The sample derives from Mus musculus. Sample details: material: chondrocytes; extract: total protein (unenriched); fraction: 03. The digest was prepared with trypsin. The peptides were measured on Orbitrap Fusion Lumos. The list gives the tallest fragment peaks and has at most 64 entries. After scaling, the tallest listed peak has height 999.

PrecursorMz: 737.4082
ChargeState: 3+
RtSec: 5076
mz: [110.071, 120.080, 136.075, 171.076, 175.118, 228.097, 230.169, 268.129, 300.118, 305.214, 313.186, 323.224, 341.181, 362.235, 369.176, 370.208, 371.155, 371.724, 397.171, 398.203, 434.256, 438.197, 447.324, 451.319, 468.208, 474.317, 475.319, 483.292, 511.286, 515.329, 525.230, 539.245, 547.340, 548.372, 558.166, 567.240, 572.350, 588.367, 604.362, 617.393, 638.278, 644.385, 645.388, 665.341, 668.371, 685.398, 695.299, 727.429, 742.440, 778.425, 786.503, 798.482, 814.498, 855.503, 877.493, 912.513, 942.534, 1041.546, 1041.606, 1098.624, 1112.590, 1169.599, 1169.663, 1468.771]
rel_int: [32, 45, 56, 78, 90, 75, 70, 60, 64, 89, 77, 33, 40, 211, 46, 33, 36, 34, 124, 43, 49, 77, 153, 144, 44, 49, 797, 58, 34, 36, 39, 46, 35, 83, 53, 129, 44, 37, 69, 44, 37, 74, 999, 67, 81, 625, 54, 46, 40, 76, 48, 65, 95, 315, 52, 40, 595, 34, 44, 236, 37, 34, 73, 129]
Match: [TMTpro]-GLP[Oxidation]GPP[Oxidation]GEAGVSGLP[Oxidation]GGIGLR (0.75)
Observed mass: 2209.203 Da
Peak labels: y1 = 175.118, y5 = 515.329, y6 = 572.350, y7 = 685.398, y8 = 798.482, y10 = 942.534, y11 = 1041.606, y12 = 1098.624, y13 = 1169.663, y16 = 1468.771, b1 = 362.235, b2 = 475.319, b3 = 588.367, b4 = 645.388, b5 = 742.440, b7 = 912.513, b8 = 1041.546, b9 = 1112.590, b10 = 1169.599, y7-NH3 = 668.371, a2 = 447.324, a4 = 617.393, int P[Oxidation]G = 171.076, int P[Oxidation]GG = 228.097, int P[Oxidation]GP = 268.129, int P[Oxidation]GE = 300.118, int GLP[Oxidation]G = 341.181, int P[Oxidation]GEA = 371.155, int PP[Oxidation]GE = 397.171, int P[Oxidation]GGIG = 398.203, int P[Oxidation]GPP[Oxidation]G = 438.197, int PP[Oxidation]GEA = 468.208, int P[Oxidation]GGIGL = 511.286, int PP[Oxidation]GEAG = 525.230, int P[Oxidation]GPP[Oxidation]GE = 567.240, whole tag = 305.214